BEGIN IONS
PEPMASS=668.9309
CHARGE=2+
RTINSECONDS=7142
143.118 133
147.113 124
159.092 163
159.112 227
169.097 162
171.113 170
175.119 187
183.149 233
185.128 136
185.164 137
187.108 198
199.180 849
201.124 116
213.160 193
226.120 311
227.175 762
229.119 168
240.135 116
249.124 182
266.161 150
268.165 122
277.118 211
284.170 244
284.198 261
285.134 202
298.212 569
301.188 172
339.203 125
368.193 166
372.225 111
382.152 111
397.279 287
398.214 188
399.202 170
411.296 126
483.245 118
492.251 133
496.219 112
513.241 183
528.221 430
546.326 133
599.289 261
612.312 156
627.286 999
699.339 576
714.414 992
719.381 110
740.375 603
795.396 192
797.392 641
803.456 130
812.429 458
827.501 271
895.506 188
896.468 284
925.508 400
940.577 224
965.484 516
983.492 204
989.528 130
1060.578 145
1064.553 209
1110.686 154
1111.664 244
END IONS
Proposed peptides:
1. LIAVLLPAAQSLK (0.99)
Modified residues: none | Molecular formula: C63H113N15O16 | Monoisotopic mass: 1335.8490 Da | Precursor mass error: -1.3 ppm | From protein: Iron-containing alcohol dehydrogenase (Rmet_4943, Q1LDH1) | Location: 108-120 | Organism: Cupriavidus metallidurans | Precursor neutral mass: 1335.847 Da
Explained peaks:
y1	147.113
a2	199.180
b2	227.175
PAA internal	240.135
IAV internal	284.198
b3	298.212
PAAQ internal	368.193
b4	397.279
y5	546.326
y7	714.414
y8	827.501
y9	940.577
y11	1110.686
Another precursor seems to contribute: HFDQVIGVSVLLSVDNHK/3 at m/z 669.69, with y2 284.170, b2 285.134, y3 398.214, y4 513.241, b4 528.221, y5 612.312, b5 627.286, y6 699.339, b6 740.375, b7 797.392, y7 812.429, y8 925.508, b9 983.492

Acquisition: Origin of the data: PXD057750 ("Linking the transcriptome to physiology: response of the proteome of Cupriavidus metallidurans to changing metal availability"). Species: Cupriavidus metallidurans CH34. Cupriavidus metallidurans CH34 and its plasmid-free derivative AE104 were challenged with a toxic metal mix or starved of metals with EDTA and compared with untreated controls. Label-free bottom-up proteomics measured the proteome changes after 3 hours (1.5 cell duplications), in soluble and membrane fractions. Sample details: medium: Tris-buffered mineral salt medium with sodium gluconate. The digestion used trypsin. Which instrument and fragmentation? Orbitrap Exploris 480 and HCD.